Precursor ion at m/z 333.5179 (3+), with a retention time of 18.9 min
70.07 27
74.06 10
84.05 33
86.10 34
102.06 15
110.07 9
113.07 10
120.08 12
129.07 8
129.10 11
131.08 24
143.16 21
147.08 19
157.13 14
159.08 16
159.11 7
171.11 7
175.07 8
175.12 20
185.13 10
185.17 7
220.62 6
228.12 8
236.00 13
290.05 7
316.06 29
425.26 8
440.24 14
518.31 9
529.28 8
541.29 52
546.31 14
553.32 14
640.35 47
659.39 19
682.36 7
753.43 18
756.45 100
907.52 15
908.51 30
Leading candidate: SSALVTHQR [95%]
Mods: none
Elemental formula: C41H71N15O14
Theoretical neutral mass: 997.5305 Da
Mass error: +1.4 ppm
Explained intensity: 37%
Bonds covered: 6 of 8
Residues the ladder does not order: H7-Q8
Fragment assignments:
70.07 27 "unassigned"
74.06 10 "imm T"
84.05 33 "imm Q-NH3"
86.10 34 "imm L/I"
102.06 15 "unassigned"
110.07 9 "imm H"
113.07 10 "unassigned"
120.08 12 "unassigned"
129.07 8 "unassigned"
129.10 11 "unassigned"
131.08 24 "unassigned"
143.16 21 "unassigned"
147.08 19 "a2"
157.13 14 "unassigned"
159.08 16 "unassigned"
159.11 7 "unassigned"
171.11 7 "unassigned"
175.07 8 "b2"
175.12 20 "y1"
185.13 10 "unassigned"
185.17 7 "unassigned"
220.62 6 "y3^2"
228.12 8 "unassigned"
236.00 13 "unassigned"
290.05 7 "unassigned"
316.06 29 "unassigned"
425.26 8 "unassigned"
440.24 14 "y3"
518.31 9 "unassigned"
529.28 8 "unassigned"
541.29 52 "y4"
546.31 14 "unassigned"
553.32 14 "unassigned"
640.35 47 "y5"
659.39 19 "unassigned"
682.36 7 "unassigned"
753.43 18 "y6"
756.45 100 "unassigned"
907.52 15 "unassigned"
908.51 30 "unassigned"

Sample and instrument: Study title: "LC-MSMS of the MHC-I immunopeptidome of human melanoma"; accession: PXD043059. Organism(s): Homo sapiens. Recorded for this sample: extract: MHC class I immunoprecipitated peptides. No protease digestion was performed before the peptides were measured. These spectra were measured on orbitrap.